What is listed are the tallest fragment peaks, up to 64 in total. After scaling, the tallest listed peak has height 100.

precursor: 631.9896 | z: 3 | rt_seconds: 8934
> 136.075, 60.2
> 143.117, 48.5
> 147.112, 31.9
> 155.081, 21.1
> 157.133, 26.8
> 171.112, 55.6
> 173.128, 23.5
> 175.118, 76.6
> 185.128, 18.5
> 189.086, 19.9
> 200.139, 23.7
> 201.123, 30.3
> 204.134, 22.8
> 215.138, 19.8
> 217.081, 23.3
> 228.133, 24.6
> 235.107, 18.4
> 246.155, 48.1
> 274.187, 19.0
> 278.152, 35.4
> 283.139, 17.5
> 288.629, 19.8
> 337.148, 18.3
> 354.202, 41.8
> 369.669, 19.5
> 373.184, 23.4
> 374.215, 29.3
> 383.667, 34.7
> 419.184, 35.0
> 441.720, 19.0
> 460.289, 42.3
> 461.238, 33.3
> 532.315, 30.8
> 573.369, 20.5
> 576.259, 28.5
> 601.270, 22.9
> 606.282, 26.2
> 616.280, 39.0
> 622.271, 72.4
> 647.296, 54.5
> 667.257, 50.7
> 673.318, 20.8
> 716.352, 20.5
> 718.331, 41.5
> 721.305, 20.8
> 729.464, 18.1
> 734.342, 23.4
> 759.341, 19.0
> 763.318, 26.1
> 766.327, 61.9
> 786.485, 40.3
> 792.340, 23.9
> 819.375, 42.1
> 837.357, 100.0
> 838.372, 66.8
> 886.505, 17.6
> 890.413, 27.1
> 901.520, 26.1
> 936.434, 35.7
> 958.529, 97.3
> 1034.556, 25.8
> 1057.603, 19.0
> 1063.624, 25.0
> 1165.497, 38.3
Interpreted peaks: 175.118: y1 +R | 460.289: y4 +ALT | 573.369: y5 +I | 729.464: y7 +VG | 786.485: y8 +G | 901.520: y9 +D | 958.529: y10 +G | 1057.603: y11 +V | 667.257: b6 | 766.327: b7 +V | 383.667: b7^2 | 837.357: b8 +A | 419.184: b8^2 | 936.434: b9 +V | 1165.497: b12 +GDG | 228.133: int(GVA)
Plausible peptides:
* HTNPC(+57.02)GVAVGDGVGIALTR, high, 99%
PTMs: carbamidomethylation on C5
Monoisotopic mass: 1892.9527 Da
Mass error: -3.0 ppm
Share of listed intensity explained: 33%
Cleavages seen: 10 of 18
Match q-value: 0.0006
Measured neutral mass: 1892.947 Da
Stretches of unproven order: H1-G6, V13-G14, A16-T18

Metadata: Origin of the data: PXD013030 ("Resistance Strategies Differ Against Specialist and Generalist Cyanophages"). The sample: organism: Synechococcus; treatment: cyanophage infection. Protein digestion was performed with trypsin. The instrument in this experiment was Q Exactive; ions were fragmented by HCD.